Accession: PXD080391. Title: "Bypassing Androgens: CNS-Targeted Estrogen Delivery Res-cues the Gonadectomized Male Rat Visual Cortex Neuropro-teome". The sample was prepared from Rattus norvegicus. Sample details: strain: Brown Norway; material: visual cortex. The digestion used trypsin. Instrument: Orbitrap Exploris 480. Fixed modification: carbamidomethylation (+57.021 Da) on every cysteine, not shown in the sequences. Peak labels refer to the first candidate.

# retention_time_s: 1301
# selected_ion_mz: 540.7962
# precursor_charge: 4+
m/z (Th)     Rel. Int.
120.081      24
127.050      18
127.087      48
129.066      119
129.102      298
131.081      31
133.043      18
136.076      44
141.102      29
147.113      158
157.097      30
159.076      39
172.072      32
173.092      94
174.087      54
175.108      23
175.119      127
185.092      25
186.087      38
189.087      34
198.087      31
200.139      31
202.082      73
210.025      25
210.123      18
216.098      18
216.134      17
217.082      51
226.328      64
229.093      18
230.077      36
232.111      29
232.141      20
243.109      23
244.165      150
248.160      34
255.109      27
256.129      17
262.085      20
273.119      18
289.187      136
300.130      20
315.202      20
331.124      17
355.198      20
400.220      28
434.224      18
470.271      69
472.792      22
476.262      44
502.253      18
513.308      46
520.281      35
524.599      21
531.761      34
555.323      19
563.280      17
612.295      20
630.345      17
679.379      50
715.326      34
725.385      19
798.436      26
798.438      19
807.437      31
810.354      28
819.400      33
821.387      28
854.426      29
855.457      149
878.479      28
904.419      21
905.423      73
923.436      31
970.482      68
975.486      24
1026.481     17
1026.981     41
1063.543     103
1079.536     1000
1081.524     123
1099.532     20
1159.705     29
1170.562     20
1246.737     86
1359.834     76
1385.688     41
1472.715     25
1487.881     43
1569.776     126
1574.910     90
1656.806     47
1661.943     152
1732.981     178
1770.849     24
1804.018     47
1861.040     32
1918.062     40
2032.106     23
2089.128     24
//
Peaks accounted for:
y1 175.119
y8++ 472.792
y10 1159.705
y11 1246.737
y13 1487.881
y14 1574.910
y15 1661.943
y16 1732.981
y17 1804.018
y18 1861.040
y19 1918.062
y21 2032.106
y22 2089.128
b2 129.066
b3 186.087
b4 243.109
b5 300.130
int. GGG 172.072
int. GGGG 229.093
int. SSKP 400.220
Match: AGGGGGAASSQLSSKPRPKPPPR [secure]
Modifications: none
Formula: C91H154N32O29
Monoisotopic mass: 2159.1559 Da
Error: -0.1 ppm
Likely also present: ATTDNSPSSKAEDGPAKEEPK/4 at m/z 540.51, with y1 147.113, b2 173.092, y2 244.165, y4 502.253, y5 630.345, y7 798.436, y8 855.457, y9 970.482, y10 1099.532, y11 1170.562, y13 1385.688, y14 1472.715, y15 1569.776, y16 1656.806, y17 1770.849